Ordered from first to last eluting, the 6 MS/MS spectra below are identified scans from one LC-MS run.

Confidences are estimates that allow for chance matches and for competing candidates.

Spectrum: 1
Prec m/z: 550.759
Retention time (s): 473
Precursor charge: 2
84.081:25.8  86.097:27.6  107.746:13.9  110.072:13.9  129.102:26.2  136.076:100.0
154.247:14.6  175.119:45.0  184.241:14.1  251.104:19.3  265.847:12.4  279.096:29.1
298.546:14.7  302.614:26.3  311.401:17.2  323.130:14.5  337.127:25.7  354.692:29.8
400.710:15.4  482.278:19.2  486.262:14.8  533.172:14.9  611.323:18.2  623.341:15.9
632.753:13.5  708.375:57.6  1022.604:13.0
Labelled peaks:
175.12	y1 +R
482.28	y4 +AVH
611.32	y5 +E
708.38	y6 +P
354.69	y6^2+
279.10	b2 +YD
251.10	a2
110.07	Imm-H
136.08	Imm-Y
Candidates, best first:
1) YDNPEAVHR 0.99

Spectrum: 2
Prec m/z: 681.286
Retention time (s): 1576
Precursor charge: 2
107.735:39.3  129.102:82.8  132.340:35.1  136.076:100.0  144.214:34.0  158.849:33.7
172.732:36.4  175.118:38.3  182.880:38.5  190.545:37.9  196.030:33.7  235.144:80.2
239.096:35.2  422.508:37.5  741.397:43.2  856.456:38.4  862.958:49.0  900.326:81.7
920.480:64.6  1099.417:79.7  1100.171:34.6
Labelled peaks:
175.12	y1 +R
900.33	y6
1099.42	y8 +AQ
235.14	a2
136.08	Imm-Y
Candidates, best first:
1) VYAQC[Carbamidomethyl]EEC[Carbamidomethyl]FR 0.90

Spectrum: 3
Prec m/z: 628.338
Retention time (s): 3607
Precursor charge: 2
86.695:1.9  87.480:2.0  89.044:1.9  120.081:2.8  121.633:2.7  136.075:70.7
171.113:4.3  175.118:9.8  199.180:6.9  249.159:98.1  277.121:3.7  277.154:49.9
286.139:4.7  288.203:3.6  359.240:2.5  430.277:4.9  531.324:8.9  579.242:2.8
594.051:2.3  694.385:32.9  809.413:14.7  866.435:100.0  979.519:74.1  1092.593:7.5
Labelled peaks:
175.12	y1 +R
288.20	y2 +I
359.24	y3 +A
430.28	y4 +A
531.32	y5 +T
694.39	y6 +Y
809.41	y7 +D
866.44	y8 +G
979.52	y9 +I
1092.59	y10 +L
277.15	b2 +YL
249.16	a2
171.11	int IG
286.14	int IGD
136.08	Imm-Y
Candidates, best first:
1) YLIGDYTAAIR 0.99

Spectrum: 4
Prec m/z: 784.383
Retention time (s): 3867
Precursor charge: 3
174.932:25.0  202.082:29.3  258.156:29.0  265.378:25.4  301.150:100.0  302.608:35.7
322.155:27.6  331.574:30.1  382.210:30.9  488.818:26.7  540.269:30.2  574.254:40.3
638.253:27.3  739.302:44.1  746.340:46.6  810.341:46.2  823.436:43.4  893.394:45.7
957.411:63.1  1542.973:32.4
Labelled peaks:
322.16	y2 +M[Oxidation]R
638.25	y6
739.30	y7 +T
810.34	y8 +A
957.41	y9 +F
202.08	b2 +NS
301.15	b3 +V
258.16	y2-CH4SO
574.25	y6-CH4SO
746.34	y8-CH4SO
Candidates, best first:
1) NSVISVAPSPTNNLFATGSGDM[Oxidation]R 0.90

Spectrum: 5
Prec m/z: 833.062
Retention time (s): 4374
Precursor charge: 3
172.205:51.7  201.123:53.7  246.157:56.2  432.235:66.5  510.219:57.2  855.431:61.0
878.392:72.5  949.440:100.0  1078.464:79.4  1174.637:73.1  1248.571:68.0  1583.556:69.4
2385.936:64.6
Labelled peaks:
246.16	y2 +AR
432.24	y3 +W
878.39	y7
949.44	y8 +A
1078.46	y9 +E
1248.57	y11 +GL
Candidates, best first:
1) GSQVLFSPM[Oxidation]GGATGLEATETDWAR 0.90

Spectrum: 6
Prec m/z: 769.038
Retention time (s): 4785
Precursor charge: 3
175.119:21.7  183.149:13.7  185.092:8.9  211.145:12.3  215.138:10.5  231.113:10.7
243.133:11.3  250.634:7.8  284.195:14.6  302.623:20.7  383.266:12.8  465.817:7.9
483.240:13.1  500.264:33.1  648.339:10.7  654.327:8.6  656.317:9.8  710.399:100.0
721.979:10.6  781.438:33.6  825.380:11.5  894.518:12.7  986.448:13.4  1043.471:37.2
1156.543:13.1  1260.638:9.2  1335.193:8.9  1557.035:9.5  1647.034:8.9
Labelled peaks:
175.12	y1 +R
500.26	y4 +PPM
250.63	y4^2+
710.40	y6 +PI
781.44	y7 +A
894.52	y8 +L
483.24	y4-NH3
183.15	int PI-CO
211.15	int PI
215.14	int TL
Candidates, best first:
1) TNC[Carbamidomethyl]ADNTSLGEFTLAPIPPMR 0.90
Looks chimeric with: LGLVIGPDQMPWGR (2+, m/z 769.91): b3 284.20, b4 383.27, y8 986.45, y9 1043.47

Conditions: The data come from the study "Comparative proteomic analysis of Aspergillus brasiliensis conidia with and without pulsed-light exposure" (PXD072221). The specimen is from Aspergillus brasiliensis CBS 101740. Experimental condition: strain: CBS 101740; material: conidia; treatment: untreated control; dose: 0 J/cm2. The protease used was trypsin. The mass spectrometer was Q Exactive HF.